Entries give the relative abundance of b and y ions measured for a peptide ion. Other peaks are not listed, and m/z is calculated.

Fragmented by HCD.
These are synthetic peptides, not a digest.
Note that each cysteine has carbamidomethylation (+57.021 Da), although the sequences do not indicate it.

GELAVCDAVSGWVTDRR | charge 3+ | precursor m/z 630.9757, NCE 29
166.114 [2] y(2)^2
175.119 [4] y(1)
187.071 [22] b(2)
300.155 [25] b(3)
331.220 [15] y(2)
371.193 [14] b(4)
470.261 [3] b(5)
488.752 [3] y(8)^2
538.286 [4] y(9)^2
573.804 [21] y(10)^2
631.318 [52] y(11)^2
711.333 [100] y(12)^2
760.867 [98] y(13)^2
796.386 [96] y(14)^2
832.442 [1] y(6)
852.928 [35] y(15)^2
889.464 [1] y(7)

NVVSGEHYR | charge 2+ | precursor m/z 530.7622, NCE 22
175.119 [3] y(1)
214.119 [91] b(2)
313.187 [37] b(3)
338.182 [6] y(2)
374.672 [5] y(6)^2
400.219 [7] b(4)
424.206 [70] y(7)^2
473.741 [12] y(8)^2
475.241 [6] y(3)
586.283 [2] b(6)
604.284 [3] y(4)
661.305 [19] y(5)
723.342 [3] b(7)
748.337 [77] y(6)
847.406 [100] y(7)
886.405 [1] b(8)

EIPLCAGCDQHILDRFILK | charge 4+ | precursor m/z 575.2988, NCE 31
147.113 [21] y(1)
243.134 [26] b(2)
260.197 [8] y(2)
338.729 [5] y(5)^2
385.573 [3] y(9)^3
452.784 [3] y(7)^2
509.326 [5] y(8)^2
519.945 [3] y(12)^3
538.952 [10] y(13)^3
562.631 [19] y(14)^3
577.856 [10] y(9)^2
615.975 [53] y(15)^3
641.885 [12] y(10)^2
653.669 [14] y(16)^3
676.450 [5] y(5)
680.333 [8] b(17)^3
686.020 [100] y(17)^3
699.399 [10] y(11)^2
779.414 [8] y(12)^2
791.477 [4] y(6)
807.925 [49] y(13)^2
843.443 [44] y(14)^2
904.561 [10] y(7)
923.459 [66] y(15)^2
980.001 [18] y(16)^2
1017.646 [5] y(8)

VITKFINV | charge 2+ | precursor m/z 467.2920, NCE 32
118.086 [19] y(1)
213.160 [38] b(2)
232.129 [24] y(2)
314.207 [4] b(3)
492.282 [11] y(4)
589.371 [20] b(5)
620.377 [12] y(5)
702.455 [5] b(6)
721.424 [100] y(6)
816.498 [5] b(7)
834.508 [14] y(7)

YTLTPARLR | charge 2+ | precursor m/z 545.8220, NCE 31
175.119 [100] y(1)
265.118 [55] b(2)
288.203 [11] y(2)
306.701 [34] y(5)^2
357.224 [26] y(6)^2
378.202 [10] b(3)
413.767 [53] y(7)^2
464.290 [57] y(8)^2
479.250 [22] b(4)
612.394 [98] y(5)
713.442 [33] y(6)
803.441 [17] b(7)
826.526 [29] y(7)
916.525 [21] b(8)
927.573 [9] y(8)

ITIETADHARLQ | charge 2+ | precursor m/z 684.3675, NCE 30
147.076 [55] y(1)
215.139 [68] b(2)
260.160 [10] y(2)
416.262 [16] y(3)
456.238 [35] y(8)^2
457.266 [10] b(4)
487.299 [26] y(4)
520.760 [32] y(9)^2
554.791 [23] b(10)^2
577.302 [100] y(10)^2
611.333 [16] b(11)^2
624.358 [65] y(5)
627.826 [65] y(11)^2
739.385 [45] y(6)
744.377 [3] b(7)
810.422 [52] y(7)
911.469 [77] y(8)
1040.512 [81] y(9)
1108.575 [16] b(10)
1153.596 [35] y(10)
1254.644 [10] y(11)

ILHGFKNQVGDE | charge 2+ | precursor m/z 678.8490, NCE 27
148.060 [6] y(1)
227.175 [4] b(2)
263.087 [3] y(2)
320.109 [5] y(3)
364.234 [26] b(3)
419.177 [6] y(4)
421.256 [3] b(4)
469.764 [5] b(8)^2
519.298 [18] b(9)^2
547.809 [4] b(10)^2
565.765 [100] y(10)^2
568.324 [4] b(5)
605.322 [20] b(11)^2
622.307 [15] y(11)^2
789.374 [4] y(7)
936.442 [6] y(8)
938.521 [6] b(8)
993.464 [23] y(9)
1037.589 [5] b(9)
1130.522 [9] y(10)

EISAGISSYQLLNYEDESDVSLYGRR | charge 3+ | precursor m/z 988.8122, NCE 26
175.119 [1] y(1)
243.134 [7] b(2)
330.166 [3] b(3)
401.203 [1] b(4)
458.225 [8] b(5)
571.309 [3] b(6)
591.299 [2] y(10)^2
648.813 [1] y(11)^2
713.334 [2] y(12)^2
794.866 [2] y(13)^2
850.489 [4] y(7)
851.887 [10] y(14)^2
908.436 [12] b(9)
964.971 [10] y(16)^2
1029.000 [14] y(17)^2
1052.548 [1] y(9)
1110.532 [18] y(18)^2
1154.048 [26] y(19)^2
1181.591 [4] y(10)
1197.564 [100] y(20)^2
1254.106 [13] y(21)^2
1282.617 [37] y(22)^2
1318.135 [12] y(23)^2
1361.651 [37] y(24)^2

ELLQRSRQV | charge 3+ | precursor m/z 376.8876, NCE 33
118.086 [3] y(1)
323.193 [13] y(5)^2
387.222 [67] y(6)^2
402.246 [2] y(3)
442.259 [2] b(7)^2
443.764 [100] y(7)^2
489.278 [11] y(4)
500.307 [11] y(8)^2

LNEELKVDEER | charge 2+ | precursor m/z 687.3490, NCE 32
175.119 [28] y(1)
228.134 [57] b(2)
304.162 [52] y(2)
357.177 [32] b(3)
388.201 [6] y(6)^2
433.204 [41] y(3)
444.743 [8] y(7)^2
486.219 [34] b(4)
509.264 [10] y(8)^2
548.231 [51] y(4)
573.786 [31] y(9)^2
599.304 [8] b(5)
600.293 [1] b(10)^2
630.807 [66] y(10)^2
647.299 [100] y(5)
727.398 [1] b(6)
775.394 [95] y(6)
826.467 [9] b(7)
888.479 [69] y(7)
941.494 [8] b(8)
1017.521 [41] y(8)
1070.536 [6] b(9)
1146.564 [39] y(9)
1260.607 [6] y(10)

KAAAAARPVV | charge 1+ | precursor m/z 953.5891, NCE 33
314.207 [21] y(3)
342.214 [15] b(4)
413.251 [21] b(5)
470.309 [14] y(4)
484.288 [23] b(6)
612.383 [30] y(6)
640.389 [100] b(7)
836.510 [15] b(9)

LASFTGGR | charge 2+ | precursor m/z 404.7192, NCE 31
175.119 [5] y(1)
185.128 [26] b(2)
272.160 [3] b(3)
289.162 [9] y(3)
390.210 [28] y(4)
537.278 [17] y(5)
624.310 [100] y(6)
695.347 [42] y(7)

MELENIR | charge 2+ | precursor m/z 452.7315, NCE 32
175.119 [21] y(1)
261.090 [33] b(2)
288.203 [13] y(2)
322.690 [1] y(5)^2
374.174 [2] b(3)
402.246 [45] y(3)
531.289 [33] y(4)
644.373 [100] y(5)
773.415 [48] y(6)

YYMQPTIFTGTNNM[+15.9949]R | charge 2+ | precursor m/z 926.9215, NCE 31
175.119 [3] y(1)
322.154 [1] y(2)
327.134 [100] b(2)
436.197 [1] y(3)
458.174 [15] b(3)
550.240 [2] y(4)
586.233 [6] b(4)
634.309 [7] y(11)^2
651.288 [2] y(5)
708.309 [11] y(6)
809.357 [13] y(7)
956.425 [20] y(8)
1069.510 [4] y(9)
1170.557 [4] y(10)
1267.610 [42] y(11)
1395.669 [3] y(12)
1526.709 [1] y(13)